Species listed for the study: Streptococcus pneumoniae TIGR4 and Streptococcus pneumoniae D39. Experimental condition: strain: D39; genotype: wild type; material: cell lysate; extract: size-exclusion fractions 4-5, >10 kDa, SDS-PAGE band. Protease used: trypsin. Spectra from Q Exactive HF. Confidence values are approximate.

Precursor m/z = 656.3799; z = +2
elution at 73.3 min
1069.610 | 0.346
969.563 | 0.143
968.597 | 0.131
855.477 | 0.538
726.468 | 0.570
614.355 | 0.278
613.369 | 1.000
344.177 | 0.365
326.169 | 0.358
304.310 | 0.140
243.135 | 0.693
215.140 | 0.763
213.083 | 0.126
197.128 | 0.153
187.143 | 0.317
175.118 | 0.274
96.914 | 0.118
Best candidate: IETLELPVIER (99%)
PTMs: none | Formula: C59H102N14O19 | Intensity explained: 71% | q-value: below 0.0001 | Protein: FeS assembly protein SufD (sufD, A0A0H2ZMP6) | Position in protein: 30-40 | Neutral mass: 1310.745 Da
Peak identities:
mz,ion
175.118,y1
613.369,y5
855.477,y7
1069.610,y9
243.135,b2
344.177,b3
326.169,b3-H2O
215.140,a2
197.128,int PV